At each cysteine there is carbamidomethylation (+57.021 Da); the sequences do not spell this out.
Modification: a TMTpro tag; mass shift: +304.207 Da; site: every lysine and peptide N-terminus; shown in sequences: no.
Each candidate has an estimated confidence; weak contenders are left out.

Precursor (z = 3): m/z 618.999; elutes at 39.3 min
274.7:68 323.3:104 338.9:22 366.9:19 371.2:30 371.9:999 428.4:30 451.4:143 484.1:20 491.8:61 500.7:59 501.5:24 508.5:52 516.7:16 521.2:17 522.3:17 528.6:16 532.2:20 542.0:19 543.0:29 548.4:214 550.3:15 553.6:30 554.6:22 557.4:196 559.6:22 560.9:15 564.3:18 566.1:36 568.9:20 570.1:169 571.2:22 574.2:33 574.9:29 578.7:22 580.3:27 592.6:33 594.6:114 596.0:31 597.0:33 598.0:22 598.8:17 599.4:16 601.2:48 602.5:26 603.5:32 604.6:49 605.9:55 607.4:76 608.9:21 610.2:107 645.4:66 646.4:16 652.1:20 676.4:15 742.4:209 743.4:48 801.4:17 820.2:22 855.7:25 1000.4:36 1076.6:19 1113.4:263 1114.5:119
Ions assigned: 451.4 (y(1) +K), 548.4 (y(2) +P), 274.7 (y(2)²⁺), 645.4 (y(3) +P), 323.3 (y(3)²⁺), 742.4 (y(4) +P), 371.9 (y(4)²⁺), 550.3 (b(3) +GTS), 1000.4 (b(7)), 500.7 (b(7)²⁺), 1113.4 (b(8) +L), 557.4 (b(8)²⁺), 491.8 (b(7)-H2O²⁺), 646.4 (y(3) isotope), 743.4 (y(4) isotope), 1114.5 (b(8) isotope)
Peptide matches:
* GTSPGS[+79.9663]ELPPPK - 70%
* GTS[+79.9663]PGSELPPPK - 25%
The peaks do not settle the modification site.
Protein match: Protein PRRC2A (Prrc2a, Q7TSC1)
Precursor neutral mass: 1853.975 Da

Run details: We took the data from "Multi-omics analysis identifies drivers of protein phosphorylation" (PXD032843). The sample was prepared from Mus musculus. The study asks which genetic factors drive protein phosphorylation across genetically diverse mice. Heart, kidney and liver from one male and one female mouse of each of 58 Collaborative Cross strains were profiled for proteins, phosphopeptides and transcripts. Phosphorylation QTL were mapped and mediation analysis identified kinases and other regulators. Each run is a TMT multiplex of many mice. Sample conditions: strain: Collaborative Cross strains (mixed in multiplex); material: kidney; treatment: fasted 6 hours; extract: Fe-NTA phosphopeptide enrichment; multiplexed samples: male and female mice of 58 Collaborative Cross strains plus pooled reference. Digestion protease: trypsin. Precursors were fragmented using CID. Fragment masses are of low resolution, good to about 0.5 m/z.